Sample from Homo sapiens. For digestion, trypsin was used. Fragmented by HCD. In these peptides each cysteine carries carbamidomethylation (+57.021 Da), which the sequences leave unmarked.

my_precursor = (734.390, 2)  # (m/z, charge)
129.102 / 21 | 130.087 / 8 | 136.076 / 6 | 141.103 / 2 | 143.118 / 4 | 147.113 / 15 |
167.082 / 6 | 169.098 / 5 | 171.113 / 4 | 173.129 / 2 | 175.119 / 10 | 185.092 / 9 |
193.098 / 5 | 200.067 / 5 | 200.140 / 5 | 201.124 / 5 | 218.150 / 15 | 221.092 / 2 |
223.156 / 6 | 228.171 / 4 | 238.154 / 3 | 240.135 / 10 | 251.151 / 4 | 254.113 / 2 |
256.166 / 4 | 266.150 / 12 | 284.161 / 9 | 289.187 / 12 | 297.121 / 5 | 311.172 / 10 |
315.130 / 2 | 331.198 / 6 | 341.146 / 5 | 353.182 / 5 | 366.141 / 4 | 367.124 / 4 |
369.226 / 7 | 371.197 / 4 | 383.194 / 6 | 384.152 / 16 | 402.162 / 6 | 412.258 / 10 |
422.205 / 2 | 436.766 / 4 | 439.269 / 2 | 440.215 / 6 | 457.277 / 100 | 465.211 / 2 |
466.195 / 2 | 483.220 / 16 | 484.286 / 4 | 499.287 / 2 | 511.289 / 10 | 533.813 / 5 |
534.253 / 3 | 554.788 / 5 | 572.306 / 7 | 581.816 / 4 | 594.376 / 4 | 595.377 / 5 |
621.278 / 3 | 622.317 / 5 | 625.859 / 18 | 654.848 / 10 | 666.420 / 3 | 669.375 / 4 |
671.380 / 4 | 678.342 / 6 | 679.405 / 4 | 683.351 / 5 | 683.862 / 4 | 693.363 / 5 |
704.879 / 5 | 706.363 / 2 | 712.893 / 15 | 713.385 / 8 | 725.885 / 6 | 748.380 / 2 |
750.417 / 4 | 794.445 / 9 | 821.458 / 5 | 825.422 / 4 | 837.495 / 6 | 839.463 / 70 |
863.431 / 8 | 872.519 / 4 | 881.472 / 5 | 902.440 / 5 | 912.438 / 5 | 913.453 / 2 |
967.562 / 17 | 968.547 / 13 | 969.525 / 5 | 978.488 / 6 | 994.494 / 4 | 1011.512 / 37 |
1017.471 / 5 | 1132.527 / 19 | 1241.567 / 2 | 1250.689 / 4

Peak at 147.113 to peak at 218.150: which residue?
Observed 71.037, residue mass 71.037, matched to alanine (A).

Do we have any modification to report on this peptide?
Yes, the peptide is modified: carbamylation on the N-terminus.

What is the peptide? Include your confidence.
(carb)-SSPSVKPAVDPAAAK
Assignment confidence: secure, 99%
Next best: none close

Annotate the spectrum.
147.113 y1+
218.150 y2+
289.187 y3+
457.277 y5+
572.306 y6+
839.463 y9+
967.562 y10+
484.286 y10++
533.813 y11++
625.859 y13++
669.375 y14++
315.130 b3+
402.162 b4+
1011.512 b10+
554.788 b11++
129.102 y1-H2O+
130.087 y1-NH3+
200.140 y2-H2O+
201.124 y2-NH3+
821.458 y9-H2O+
200.067 b2-H2O+
297.121 b3-H2O+
384.152 b4-H2O+
483.220 b5-H2O+
994.494 b10-NH3+
725.885 precursor-NH3++
141.103 internal PA-CO
143.118 internal AV-CO
167.082 internal SP-H2O
169.098 internal PA
171.113 internal AV
185.092 internal SP
228.171 internal VK
240.135 internal PAA
266.150 internal PSV-H2O
284.161 internal PSV
311.172 internal PAAA
383.194 internal PAVD
412.258 internal PSVK

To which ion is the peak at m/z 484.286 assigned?
The signal at m/z 484.286 is annotated y10++: the last 10 residues (KPAVDPAAAK), charge 2+.

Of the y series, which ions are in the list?
y1, y2, y3, y5, y6, y9, y10, y11, y13 and y14.